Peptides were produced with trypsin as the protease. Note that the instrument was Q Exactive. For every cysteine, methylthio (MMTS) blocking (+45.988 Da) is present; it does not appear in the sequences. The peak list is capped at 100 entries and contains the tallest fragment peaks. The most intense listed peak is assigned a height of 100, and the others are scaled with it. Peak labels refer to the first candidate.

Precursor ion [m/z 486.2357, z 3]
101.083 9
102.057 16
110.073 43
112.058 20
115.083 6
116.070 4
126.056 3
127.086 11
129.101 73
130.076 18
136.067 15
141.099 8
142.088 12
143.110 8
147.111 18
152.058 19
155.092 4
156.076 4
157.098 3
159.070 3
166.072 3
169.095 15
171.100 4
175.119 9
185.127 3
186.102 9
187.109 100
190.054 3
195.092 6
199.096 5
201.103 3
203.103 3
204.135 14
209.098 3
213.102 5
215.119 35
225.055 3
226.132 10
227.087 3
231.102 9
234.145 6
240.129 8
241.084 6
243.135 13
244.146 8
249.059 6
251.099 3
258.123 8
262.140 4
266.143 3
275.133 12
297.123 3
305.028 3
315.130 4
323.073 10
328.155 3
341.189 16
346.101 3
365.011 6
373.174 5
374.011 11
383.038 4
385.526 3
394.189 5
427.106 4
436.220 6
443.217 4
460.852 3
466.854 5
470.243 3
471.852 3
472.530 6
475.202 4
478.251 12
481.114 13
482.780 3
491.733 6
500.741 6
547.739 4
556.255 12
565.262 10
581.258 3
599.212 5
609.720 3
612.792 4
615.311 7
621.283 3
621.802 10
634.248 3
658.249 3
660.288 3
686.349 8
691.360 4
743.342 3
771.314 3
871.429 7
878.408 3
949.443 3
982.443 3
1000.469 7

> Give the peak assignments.
m/z 147.111: y1
m/z 204.135: y2
m/z 341.189: y3
m/z 171.100: y3++
m/z 478.251: y4
m/z 615.311: y5
m/z 686.349: y6
m/z 871.429: y8
m/z 436.220: y8++
m/z 1000.469: y9
m/z 500.741: y9++
m/z 565.262: y10++
m/z 621.802: y11++
m/z 129.101: y1-H2O
m/z 491.733: y9-H2O++
m/z 556.255: y10-H2O++
m/z 612.792: y11-H2O++
m/z 187.109: a2
m/z 315.130: int. EGQ
m/z 110.073: imm H

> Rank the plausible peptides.
DVIEEGQAHHHGK
Est. probability: 99%

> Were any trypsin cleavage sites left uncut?
Missed cleavages: none.

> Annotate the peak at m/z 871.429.
mz=871.429; ion=y8; description=the last 8 residues (GQAHHHGK), charge 1+

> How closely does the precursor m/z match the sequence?
Calculated m/z: 486.2358; error: -0.1 ppm.